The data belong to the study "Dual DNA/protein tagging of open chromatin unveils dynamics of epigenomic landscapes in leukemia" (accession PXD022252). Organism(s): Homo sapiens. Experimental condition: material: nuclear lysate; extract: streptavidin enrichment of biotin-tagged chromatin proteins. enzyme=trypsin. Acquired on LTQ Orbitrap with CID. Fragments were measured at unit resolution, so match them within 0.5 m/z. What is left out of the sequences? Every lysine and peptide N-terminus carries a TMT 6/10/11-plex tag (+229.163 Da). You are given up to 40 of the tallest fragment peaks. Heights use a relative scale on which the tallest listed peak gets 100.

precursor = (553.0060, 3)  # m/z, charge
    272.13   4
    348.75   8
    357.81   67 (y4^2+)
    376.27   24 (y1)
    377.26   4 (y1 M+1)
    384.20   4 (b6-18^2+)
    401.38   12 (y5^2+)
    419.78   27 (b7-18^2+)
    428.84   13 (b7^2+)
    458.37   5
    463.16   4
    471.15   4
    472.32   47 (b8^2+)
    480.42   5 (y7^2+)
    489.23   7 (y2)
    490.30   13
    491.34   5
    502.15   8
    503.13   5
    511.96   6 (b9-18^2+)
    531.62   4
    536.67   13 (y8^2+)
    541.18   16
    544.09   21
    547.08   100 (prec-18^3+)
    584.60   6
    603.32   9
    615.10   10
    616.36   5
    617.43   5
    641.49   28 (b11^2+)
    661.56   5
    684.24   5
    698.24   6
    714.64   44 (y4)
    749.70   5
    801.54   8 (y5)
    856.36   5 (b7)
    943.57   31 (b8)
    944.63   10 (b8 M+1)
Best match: NAVALSASPQLK [almost certain, 99%]
Elemental formula: C68[13C]8H131N17[15N]2O21; Calculated mass: 1655.9976 Da; Explained intensity: 75%; Bond coverage: 6 of 11; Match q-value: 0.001; Protein match: DNA topoisomerase 2-binding protein 1 (TOPBP1, Q92547); Residues: 881-892; Taxon: Homo sapiens; Order taken from the database: N1-A4, S6-A7, P9-Q10